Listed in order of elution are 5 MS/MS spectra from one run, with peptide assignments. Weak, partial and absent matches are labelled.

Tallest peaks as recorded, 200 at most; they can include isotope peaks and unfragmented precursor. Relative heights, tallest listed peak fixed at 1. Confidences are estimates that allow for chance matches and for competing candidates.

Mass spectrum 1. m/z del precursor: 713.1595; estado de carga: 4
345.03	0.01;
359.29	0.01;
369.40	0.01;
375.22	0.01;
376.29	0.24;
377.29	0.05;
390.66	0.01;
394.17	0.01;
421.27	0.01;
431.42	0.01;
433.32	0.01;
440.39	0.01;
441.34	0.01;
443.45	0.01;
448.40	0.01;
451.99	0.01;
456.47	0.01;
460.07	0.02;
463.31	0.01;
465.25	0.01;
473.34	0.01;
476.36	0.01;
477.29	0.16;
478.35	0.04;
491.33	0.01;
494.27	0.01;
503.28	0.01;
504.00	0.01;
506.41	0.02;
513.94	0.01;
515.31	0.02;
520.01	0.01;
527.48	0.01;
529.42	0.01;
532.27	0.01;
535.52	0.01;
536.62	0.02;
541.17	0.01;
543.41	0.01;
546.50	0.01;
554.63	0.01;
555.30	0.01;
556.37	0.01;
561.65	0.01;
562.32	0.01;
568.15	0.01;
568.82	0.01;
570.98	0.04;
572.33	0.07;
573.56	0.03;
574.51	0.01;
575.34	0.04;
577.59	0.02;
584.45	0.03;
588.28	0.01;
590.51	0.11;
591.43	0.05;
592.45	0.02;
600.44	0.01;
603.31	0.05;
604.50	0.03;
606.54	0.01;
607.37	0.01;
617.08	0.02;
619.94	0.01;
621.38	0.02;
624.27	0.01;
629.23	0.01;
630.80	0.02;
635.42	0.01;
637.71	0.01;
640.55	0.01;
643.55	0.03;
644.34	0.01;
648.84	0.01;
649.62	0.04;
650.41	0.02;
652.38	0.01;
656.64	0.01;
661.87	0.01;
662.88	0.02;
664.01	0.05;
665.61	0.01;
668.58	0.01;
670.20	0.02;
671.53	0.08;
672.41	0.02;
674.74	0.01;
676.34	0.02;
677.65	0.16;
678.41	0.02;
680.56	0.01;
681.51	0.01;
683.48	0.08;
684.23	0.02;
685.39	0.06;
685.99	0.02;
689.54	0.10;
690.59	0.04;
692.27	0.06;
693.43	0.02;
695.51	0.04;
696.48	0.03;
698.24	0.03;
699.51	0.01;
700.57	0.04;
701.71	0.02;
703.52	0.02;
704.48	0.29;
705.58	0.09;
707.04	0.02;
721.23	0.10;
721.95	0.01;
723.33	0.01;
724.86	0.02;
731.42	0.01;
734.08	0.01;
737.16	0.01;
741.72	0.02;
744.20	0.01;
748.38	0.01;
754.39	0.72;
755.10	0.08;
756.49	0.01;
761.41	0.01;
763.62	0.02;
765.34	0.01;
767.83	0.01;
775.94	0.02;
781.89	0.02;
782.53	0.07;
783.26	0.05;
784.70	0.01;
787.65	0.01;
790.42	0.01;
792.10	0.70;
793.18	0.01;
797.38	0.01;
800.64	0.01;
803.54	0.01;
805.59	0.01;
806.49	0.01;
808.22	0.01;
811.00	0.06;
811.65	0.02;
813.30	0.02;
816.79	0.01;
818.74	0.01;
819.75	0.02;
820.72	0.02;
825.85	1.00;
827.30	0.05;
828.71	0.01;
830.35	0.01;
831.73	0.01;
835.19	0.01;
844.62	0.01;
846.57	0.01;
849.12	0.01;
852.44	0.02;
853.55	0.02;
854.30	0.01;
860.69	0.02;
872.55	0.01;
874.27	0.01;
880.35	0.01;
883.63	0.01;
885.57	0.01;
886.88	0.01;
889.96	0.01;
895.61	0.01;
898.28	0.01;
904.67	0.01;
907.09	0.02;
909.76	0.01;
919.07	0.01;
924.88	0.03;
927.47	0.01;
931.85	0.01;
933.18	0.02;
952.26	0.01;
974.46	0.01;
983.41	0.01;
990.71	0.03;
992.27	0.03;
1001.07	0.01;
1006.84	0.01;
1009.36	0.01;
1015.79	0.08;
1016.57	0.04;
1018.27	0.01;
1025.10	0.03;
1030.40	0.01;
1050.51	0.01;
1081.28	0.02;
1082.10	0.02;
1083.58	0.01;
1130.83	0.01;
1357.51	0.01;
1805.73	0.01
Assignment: [TMT6plex]-VREVSQPDWTPPPEVTLVLTK[TMT6plex]
ID confidence: moderate
Identified fragments:
  376.29 y1
  377.29 y1 isotope
  477.29 y2
  478.35 y2 isotope
  570.98 b8^2
  572.33 y3-H2O
  590.51 y3
  591.43 y3 isotope
  671.53 y4-H2O
  672.41 y4-H2O isotope
  689.54 y4
  690.59 y4 isotope
  695.51 b4-H2O
  782.53 b5-H2O
  792.10 b19^3

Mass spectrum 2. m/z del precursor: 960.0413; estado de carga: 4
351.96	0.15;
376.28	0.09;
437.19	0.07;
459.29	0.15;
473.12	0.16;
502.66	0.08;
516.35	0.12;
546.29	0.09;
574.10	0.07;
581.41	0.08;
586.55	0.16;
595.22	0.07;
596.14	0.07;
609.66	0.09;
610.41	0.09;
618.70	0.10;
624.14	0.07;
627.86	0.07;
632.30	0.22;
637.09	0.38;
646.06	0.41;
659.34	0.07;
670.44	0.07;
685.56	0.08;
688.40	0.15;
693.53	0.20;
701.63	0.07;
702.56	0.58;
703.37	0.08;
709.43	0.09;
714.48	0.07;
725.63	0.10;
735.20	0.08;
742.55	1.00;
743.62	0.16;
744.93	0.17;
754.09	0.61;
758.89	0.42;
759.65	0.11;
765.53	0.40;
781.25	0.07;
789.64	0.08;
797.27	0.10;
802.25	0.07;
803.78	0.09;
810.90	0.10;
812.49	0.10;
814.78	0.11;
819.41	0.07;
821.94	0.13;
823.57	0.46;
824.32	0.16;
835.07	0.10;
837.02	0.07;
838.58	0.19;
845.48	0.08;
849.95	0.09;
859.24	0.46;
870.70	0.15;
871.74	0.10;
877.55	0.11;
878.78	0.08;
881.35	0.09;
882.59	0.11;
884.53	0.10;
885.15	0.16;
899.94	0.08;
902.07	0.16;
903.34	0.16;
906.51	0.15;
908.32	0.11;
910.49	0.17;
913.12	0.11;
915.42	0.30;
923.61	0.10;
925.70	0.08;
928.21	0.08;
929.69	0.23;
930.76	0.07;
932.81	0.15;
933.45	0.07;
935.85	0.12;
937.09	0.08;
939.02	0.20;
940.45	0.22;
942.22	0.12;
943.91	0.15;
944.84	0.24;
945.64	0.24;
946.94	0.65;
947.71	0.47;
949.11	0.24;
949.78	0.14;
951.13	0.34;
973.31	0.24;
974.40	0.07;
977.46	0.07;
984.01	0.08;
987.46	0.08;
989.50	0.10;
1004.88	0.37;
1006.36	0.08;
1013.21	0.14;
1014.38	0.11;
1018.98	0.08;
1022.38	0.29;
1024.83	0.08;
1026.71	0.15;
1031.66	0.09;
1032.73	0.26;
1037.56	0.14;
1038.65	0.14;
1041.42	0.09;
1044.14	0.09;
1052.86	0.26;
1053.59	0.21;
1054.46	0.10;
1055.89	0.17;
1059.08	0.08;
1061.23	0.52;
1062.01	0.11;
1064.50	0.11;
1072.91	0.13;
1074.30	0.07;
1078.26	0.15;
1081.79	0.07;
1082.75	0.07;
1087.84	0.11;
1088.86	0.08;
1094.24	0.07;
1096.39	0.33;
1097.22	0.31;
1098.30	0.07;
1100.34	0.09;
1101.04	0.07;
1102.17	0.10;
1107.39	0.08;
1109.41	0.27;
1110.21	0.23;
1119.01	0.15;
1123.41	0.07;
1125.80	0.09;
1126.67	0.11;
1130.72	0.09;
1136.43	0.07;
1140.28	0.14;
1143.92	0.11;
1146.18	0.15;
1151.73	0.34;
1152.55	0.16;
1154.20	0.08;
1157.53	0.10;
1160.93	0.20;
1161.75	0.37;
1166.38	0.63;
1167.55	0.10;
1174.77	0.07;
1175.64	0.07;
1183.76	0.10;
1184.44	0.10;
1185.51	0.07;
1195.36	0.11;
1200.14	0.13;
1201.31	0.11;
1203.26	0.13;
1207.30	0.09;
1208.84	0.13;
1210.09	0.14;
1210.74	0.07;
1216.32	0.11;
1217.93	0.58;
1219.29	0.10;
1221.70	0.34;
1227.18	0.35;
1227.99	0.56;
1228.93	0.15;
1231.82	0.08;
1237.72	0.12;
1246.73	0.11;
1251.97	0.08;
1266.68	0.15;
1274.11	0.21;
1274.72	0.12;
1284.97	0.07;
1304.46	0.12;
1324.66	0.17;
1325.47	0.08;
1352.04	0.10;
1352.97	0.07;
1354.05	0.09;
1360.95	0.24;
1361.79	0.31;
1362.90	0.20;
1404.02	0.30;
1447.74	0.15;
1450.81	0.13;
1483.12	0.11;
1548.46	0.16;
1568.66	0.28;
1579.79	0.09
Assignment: [TMT6plex]-K[TMT6plex]DGNASGTTLLEALDC[Carbamidomethyl]ILPPTRPTDK[TMT6plex]PLR
ID confidence: very high
Bonds covered: 13 of 28
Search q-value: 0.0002
Order not shown by the fragments: K1-D2, G3-S6, G7-T9, C16-L18, P19-D25, P27-L28
Identified fragments:
  351.96 b2^2
  646.06 b9^2
  702.56 b2 or b10^2
  742.55 y4
  743.62 y4 isotope
  754.09 y11^2
  758.89 b11^2
  823.57 b12^2
  859.24 b13^2
  915.42 b14^2
  946.94 y14^2
  973.31 b15^2
  1004.88 y15^2
  1031.66 b6
  1061.23 y16^2
  1096.39 y17^2
  1151.73 b26^3
  1166.38 b18^2
  1217.93 y19^2
  1221.70 b28^3
  1548.46 b25^2

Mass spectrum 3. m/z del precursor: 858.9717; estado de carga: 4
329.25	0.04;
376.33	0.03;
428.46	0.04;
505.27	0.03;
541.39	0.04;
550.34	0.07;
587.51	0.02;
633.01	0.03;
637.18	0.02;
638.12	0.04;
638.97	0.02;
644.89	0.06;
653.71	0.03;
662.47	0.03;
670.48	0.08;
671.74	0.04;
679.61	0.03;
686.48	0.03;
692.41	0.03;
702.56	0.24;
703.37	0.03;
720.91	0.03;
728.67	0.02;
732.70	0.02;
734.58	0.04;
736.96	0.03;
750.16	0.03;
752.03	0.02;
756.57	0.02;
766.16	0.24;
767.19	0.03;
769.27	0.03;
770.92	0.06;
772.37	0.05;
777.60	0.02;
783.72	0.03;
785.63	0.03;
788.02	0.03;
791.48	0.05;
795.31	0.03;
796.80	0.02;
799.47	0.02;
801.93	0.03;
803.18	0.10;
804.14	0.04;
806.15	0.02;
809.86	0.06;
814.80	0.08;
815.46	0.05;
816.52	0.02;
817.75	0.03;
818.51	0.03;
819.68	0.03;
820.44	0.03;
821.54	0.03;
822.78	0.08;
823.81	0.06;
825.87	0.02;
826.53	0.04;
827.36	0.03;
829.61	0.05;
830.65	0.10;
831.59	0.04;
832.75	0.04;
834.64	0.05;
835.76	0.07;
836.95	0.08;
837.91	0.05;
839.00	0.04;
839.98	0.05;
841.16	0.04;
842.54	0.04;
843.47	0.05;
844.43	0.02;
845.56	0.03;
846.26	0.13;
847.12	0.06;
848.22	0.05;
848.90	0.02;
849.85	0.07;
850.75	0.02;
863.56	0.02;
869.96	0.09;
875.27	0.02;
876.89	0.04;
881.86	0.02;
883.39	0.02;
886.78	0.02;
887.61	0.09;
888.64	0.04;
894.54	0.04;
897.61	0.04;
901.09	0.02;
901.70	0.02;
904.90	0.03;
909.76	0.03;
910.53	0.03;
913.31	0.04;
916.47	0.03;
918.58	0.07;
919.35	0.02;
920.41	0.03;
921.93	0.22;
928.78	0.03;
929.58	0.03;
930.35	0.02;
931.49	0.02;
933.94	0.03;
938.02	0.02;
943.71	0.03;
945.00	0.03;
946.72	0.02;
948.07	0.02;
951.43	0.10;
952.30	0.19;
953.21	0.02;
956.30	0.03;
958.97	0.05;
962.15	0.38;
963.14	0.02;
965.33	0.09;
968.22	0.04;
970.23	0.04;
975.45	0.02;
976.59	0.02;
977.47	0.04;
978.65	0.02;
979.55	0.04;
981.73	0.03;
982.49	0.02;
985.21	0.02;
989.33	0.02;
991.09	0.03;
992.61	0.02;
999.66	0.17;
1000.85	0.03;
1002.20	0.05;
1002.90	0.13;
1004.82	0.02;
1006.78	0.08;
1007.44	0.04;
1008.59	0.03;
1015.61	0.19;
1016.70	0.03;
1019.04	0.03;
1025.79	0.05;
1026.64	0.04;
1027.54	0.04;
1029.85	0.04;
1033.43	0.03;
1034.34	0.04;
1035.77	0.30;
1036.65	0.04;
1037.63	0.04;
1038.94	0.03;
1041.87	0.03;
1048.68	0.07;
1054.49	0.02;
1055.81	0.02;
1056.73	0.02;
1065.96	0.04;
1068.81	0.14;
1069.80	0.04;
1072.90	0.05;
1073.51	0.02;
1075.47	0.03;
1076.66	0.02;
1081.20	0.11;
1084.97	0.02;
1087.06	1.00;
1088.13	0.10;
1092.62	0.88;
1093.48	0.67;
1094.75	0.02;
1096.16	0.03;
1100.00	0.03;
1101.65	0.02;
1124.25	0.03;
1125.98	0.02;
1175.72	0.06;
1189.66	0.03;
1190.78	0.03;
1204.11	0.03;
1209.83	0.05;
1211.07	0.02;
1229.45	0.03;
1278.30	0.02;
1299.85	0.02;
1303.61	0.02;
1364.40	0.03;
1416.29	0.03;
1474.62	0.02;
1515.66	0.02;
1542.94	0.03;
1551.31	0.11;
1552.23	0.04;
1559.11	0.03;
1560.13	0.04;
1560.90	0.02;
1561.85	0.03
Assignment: [TMT6plex]-VVIEFNK[TMT6plex]DQLEEFK[TMT6plex]EAFELFDR
ID confidence: very high
Bonds covered: 15 of 21
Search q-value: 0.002
From protein: Myosin light chain 6B (MYL6B, P14649)
Order not shown by the fragments: F5-N6, K7-D8, L10-E11, F13-K14, F17-E18, F20-D21
Identified fragments:
  329.25 b1
  541.39 b3
  550.34 y4
  670.48 b4
  702.56 b8^2
  766.16 y10^2
  803.18 b14^3
  830.65 y11^2
  846.26 b15^3
  869.96 b16^3
  887.61 b11^2
  921.93 y18^3
  931.49 b6
  951.43 y13^2
  952.30 b12^2
  962.15 b18^3
  999.66 b19^3
  1002.90 y20^3
  1006.78 y14-H2O^2
  1015.61 y14^2
  1035.77 y21^3
  1087.06 b21^3

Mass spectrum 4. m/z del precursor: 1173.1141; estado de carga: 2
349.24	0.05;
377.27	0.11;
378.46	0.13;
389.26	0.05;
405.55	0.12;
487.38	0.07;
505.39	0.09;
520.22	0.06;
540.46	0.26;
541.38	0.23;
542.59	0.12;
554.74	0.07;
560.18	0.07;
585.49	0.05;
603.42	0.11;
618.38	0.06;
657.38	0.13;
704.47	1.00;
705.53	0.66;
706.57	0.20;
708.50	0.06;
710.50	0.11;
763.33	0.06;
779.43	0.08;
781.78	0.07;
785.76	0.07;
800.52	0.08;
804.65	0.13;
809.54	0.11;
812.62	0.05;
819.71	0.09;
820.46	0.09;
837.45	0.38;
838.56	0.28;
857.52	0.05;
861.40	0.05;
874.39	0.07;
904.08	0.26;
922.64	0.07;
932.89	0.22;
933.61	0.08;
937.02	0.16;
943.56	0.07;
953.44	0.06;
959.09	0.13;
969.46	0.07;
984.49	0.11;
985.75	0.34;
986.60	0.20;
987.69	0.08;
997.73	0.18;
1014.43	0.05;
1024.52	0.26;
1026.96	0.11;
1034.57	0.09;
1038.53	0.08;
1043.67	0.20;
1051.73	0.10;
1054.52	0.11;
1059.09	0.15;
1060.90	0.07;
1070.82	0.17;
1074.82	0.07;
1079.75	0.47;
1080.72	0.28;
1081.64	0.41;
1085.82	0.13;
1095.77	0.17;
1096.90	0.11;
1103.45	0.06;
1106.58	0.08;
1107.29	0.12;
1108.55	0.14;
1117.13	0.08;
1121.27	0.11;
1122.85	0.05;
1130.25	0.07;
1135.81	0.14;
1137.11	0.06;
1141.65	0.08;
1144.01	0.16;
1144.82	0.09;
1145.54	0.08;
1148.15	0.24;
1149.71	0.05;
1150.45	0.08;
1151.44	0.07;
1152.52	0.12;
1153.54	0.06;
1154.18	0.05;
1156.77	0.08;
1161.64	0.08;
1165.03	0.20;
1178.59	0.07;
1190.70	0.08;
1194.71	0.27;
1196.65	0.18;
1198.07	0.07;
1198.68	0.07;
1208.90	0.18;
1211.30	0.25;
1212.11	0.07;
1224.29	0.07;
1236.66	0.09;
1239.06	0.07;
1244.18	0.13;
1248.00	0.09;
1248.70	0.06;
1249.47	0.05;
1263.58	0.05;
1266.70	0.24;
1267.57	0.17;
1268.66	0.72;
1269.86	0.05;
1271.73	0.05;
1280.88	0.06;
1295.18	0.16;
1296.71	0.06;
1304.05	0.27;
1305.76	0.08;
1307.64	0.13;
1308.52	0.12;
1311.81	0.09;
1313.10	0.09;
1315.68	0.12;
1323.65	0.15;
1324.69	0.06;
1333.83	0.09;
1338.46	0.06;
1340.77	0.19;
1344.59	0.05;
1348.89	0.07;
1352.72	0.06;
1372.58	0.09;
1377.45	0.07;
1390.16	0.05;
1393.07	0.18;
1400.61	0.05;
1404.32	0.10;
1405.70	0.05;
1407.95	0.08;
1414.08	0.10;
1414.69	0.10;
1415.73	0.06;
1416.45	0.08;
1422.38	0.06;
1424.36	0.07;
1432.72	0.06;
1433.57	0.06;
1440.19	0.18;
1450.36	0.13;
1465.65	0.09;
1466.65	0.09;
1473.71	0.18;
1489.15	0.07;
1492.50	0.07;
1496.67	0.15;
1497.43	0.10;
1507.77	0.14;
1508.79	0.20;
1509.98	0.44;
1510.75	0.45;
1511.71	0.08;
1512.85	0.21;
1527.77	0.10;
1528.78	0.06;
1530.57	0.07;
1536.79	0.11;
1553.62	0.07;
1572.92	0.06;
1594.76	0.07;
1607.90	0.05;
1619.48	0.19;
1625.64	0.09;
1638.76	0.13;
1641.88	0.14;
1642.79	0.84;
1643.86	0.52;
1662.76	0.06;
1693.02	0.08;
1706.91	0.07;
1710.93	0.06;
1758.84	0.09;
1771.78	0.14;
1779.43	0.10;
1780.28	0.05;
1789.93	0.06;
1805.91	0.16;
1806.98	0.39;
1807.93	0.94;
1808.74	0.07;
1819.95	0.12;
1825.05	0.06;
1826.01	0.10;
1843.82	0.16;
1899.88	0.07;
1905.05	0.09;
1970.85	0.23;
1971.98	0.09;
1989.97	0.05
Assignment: [TMT6plex]-FYPAEWQDFLDSLQK[TMT6plex]
ID confidence: very high
Bonds covered: 7 of 14
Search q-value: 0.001
From protein: Nucleolar protein 16 (NOP16, Q9Y3C1)
Order not shown by the fragments: P3-A4, W6-Q7, F9-D11, S12-K15
Identified fragments:
  349.24 a1
  377.27 b1
  487.38 y2-NH3
  540.46 b2 or y7^2
  704.47 y4
  708.50 b4
  809.54 a5
  819.71 y11^2 or y5
  837.45 b5
  1079.75 y7
  1080.72 y7 isotope
  1194.71 y8
  1248.70 b8-H2O
  1266.70 b8
  1267.57 b8 isotope
  1305.76 y9-NH3
  1508.79 y10 or b10-H2O
  1641.88 b11
  1710.93 b12-H2O
  1805.91 y13

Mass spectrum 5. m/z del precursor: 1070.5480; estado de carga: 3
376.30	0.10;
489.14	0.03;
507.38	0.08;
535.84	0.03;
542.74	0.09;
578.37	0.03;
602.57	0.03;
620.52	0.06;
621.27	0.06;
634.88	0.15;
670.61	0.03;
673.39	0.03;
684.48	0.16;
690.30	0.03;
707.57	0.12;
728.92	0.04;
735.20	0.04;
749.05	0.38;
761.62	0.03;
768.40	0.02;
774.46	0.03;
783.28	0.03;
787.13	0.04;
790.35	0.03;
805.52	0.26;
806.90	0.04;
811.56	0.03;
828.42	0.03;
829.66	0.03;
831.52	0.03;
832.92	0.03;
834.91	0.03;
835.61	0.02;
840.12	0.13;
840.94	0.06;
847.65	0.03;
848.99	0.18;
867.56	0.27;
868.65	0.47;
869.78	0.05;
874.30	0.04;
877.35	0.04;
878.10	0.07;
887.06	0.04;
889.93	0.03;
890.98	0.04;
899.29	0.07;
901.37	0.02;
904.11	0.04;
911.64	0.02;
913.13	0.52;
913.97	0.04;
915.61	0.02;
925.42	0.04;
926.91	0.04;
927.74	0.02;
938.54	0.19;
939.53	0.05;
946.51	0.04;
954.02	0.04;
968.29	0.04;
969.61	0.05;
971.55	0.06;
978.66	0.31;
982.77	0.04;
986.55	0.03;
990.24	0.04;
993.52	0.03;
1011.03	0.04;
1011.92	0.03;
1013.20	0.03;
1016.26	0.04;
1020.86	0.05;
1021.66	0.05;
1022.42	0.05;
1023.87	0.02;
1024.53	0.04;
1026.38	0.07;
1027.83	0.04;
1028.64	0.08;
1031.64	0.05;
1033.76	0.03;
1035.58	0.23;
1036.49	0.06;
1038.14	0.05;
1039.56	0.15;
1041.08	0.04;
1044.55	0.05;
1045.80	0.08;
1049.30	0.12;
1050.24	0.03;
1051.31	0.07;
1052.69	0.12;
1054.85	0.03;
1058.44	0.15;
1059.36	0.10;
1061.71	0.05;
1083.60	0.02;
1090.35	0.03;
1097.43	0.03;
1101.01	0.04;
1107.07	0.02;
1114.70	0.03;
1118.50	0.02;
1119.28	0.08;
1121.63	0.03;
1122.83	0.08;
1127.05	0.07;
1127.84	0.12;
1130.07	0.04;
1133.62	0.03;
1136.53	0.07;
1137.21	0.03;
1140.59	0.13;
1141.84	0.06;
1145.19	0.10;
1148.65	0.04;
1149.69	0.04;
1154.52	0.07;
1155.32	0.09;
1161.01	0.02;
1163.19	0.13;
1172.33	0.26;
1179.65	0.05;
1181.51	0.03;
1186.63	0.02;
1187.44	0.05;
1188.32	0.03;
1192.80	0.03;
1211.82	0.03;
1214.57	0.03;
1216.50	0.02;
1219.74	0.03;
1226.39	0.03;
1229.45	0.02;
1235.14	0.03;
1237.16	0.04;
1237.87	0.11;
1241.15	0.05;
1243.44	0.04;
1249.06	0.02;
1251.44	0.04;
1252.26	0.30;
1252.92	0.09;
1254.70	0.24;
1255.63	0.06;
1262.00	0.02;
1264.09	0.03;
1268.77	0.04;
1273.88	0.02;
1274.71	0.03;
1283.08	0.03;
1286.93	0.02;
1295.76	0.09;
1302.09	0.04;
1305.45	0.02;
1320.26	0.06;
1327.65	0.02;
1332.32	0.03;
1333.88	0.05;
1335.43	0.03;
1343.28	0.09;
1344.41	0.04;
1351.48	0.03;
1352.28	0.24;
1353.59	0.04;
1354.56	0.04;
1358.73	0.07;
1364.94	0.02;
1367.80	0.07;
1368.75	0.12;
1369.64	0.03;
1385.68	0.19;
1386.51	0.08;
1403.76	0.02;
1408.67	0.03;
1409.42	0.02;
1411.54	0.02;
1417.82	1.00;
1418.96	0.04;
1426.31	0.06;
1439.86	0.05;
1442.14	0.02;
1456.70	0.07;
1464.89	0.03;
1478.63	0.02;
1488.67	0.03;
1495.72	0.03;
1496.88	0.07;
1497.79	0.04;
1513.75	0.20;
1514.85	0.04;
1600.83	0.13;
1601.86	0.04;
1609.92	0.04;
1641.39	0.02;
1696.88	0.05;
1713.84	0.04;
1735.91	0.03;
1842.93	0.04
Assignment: [TMT6plex]-FEALAAHDALVELSGAMNTTAC[Carbamidomethyl]SLMK[TMT6plex]
ID confidence: very high
Bonds covered: 18 of 25
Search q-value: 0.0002
From protein: Fumarate hydratase, mitochondrial (FH, P07954)
Order not shown by the fragments: F1-H7, A9-L10
Identified fragments:
  376.30 y1
  507.38 y2
  542.74 b8^2
  620.52 y3
  634.88 b10^2
  684.48 b11^2
  707.57 y4
  749.05 b12^2
  805.52 b13^2
  840.12 b14-H2O^2
  867.56 y5
  868.65 b15-H2O^2
  913.13 b16^2
  938.54 y6
  939.53 y6 isotope
  969.61 b7
  978.66 b17^2
  1035.58 b18^2
  1039.56 y7
  1127.84 b20-H2O^2
  1140.59 y8
  1163.19 b21-H2O^2
  1172.33 b21^2
  1252.26 b22^2
  1254.70 y9
  1255.63 y9 isotope
  1268.77 b10
  1295.76 b23^2
  1343.28 b24-H2O^2
  1352.28 b24^2
  1367.80 b11
  1368.75 y10-NH3
  1369.64 y10-NH3 isotope
  1385.68 y10
  1386.51 y10 isotope
  1456.70 y11
  1513.75 y12
  1514.85 y12 isotope
  1600.83 y13
  1601.86 y13 isotope
  1609.92 b13
  1713.84 y14
  1842.93 y15

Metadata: Taxon: Homo sapiens. For digestion, trypsin was used. Peptides were fragmented with CID and the spectra were recorded on Orbitrap Fusion Lumos. Expect fragment mass errors of up to 0.5 m/z.